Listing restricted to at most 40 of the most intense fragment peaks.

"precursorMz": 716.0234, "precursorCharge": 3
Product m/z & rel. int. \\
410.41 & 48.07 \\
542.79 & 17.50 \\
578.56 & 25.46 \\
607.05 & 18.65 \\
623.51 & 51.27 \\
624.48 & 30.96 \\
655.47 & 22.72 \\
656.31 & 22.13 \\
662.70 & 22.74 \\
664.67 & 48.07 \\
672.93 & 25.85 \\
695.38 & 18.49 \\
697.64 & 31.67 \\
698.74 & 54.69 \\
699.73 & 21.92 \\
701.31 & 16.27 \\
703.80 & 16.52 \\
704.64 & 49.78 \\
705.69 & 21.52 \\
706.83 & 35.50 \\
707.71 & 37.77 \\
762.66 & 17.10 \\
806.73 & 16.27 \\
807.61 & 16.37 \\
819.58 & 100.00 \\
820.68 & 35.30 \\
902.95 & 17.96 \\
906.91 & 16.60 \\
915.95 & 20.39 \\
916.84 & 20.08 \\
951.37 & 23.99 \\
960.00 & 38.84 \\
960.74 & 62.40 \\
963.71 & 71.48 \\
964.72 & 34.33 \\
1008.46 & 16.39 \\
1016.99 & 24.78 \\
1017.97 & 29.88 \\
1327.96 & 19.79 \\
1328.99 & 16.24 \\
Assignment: INDTNLHEFVGSPVFVSDR
Confidence in the match: fairly high, 90%
Mods: none; Calculated mass: 2145.0491 Da; Cleavages seen: 7 of 18; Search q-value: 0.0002; Precursor neutral mass: 2145.048 Da; Stretches of unproven order: T4-F9, G11-S12, P13-V14, F15-R19
What each peak is: 623.51 [y5], 819.58 [y7 +PV], 410.41 [y7²⁺], 963.71 [y9 +GS], 902.95 [y16²⁺], 960.00 [y17²⁺ +D], 1016.99 [y18²⁺ +N], 542.79 [b9²⁺], 1327.96 [b12 +VGS], 664.67 [b12²⁺], 762.66 [b14²⁺ +PV], 655.47 [b12-H2O²⁺], 820.68 [y7 M+1], 964.72 [y9 M+1], 1328.99 [b12 M+1]

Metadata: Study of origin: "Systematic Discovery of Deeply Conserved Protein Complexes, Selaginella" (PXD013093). Material from Selaginella moellendorffii was analysed. The sample: run type: fraction series; material: green tissue; extract: native protein extract, size exclusion chromatography; fraction: SEC fraction 06. Enzyme: trypsin. Instrument: Orbitrap Fusion Lumos. MS2 resolution: low (0.5 m/z tolerance).